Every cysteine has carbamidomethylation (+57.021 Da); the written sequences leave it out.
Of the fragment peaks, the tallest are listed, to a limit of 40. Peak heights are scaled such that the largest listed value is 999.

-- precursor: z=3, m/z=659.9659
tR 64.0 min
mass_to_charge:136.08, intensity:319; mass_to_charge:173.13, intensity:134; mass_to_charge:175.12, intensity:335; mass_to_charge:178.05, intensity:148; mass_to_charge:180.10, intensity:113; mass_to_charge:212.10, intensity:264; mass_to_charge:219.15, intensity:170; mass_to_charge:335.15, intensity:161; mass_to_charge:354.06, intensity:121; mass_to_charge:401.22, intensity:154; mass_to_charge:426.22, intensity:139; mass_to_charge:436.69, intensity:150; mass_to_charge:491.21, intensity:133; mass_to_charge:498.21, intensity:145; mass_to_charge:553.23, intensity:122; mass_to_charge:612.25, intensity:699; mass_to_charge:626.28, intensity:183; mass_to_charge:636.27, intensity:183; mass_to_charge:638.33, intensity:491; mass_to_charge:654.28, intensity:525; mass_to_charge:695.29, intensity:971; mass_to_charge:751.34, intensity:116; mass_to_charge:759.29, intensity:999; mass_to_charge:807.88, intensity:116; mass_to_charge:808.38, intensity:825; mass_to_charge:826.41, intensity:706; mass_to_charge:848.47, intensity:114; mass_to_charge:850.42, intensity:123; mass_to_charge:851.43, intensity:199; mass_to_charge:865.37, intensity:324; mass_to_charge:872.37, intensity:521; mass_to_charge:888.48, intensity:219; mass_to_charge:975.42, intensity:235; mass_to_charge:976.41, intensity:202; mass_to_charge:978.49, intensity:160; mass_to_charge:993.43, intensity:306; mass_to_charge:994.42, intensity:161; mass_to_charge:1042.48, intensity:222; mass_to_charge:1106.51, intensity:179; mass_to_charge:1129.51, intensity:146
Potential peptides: {"TPEYYPNAGLIM(ox)NYCR": "very strong, 99%"}
PTMs: oxidation on M12; Molecular formula: C87H128N22O27S2; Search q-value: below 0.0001; Measured neutral mass: 1976.876 Da; Order not shown by the fragments: T1-Y4
Ion assignments:
* 759.29 = y_5+
* 695.29 = y_5-CH4SO+
* 808.38 = y_6-CH4SO+
* 612.25 = y_4+
* 654.28 = b_5+
* 872.37 = y_6+
* 175.12 = y_1+
* 865.37 = b_7+
* 136.08 = imm(Y)
* 993.43 = b_9+
* 212.10 = int(PN)
* 975.42 = b_9-H2O+
* 1042.48 = y_8+
* 976.41 = b_9-NH3+
* 636.27 = b_5-H2O+
* 1106.51 = b_10+
* 335.15 = y_2+
* 436.69 = y_6++
* 498.21 = y_3+
* 491.21 = b_4+
* 553.23 = int(PEYY)
* 751.34 = b_6+

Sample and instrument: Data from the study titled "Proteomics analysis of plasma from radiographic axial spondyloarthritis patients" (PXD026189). The material is from Homo sapiens. The proteins were cleaved with trypsin. Instrument of acquisition: Q Exactive HF.